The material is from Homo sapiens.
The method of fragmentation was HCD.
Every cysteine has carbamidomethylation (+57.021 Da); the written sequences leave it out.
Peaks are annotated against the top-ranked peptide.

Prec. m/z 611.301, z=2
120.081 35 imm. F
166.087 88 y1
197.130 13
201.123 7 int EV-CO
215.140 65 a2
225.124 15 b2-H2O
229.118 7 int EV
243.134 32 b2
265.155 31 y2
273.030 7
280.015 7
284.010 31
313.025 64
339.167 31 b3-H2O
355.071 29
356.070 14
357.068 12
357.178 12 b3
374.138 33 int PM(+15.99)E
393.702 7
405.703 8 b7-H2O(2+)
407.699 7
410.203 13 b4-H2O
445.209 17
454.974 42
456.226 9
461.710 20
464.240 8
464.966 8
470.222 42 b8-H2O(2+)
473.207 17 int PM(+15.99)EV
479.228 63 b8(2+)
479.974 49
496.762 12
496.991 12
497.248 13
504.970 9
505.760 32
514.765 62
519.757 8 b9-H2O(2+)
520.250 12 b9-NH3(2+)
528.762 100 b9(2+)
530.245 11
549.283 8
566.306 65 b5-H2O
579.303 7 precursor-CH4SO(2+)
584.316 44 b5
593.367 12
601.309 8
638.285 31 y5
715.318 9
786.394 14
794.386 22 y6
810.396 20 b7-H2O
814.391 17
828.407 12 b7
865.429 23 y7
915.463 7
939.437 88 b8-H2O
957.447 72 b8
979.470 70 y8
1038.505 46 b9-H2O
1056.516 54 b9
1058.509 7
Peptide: ELNARPM(+15.99)EVF - 99%
PTMs: oxidation on M7 | Formula: C53H84N14O17S | Theoretical neutral mass: 1220.5860 Da | From protein: Small COPII coat GTPase SAR1A (SAR1A, Q9NR31) | Residues: 167-176 | Species: Homo sapiens | Measured neutral mass: 1220.587 Da | Stretches of unproven order: E1-L2, P6-M7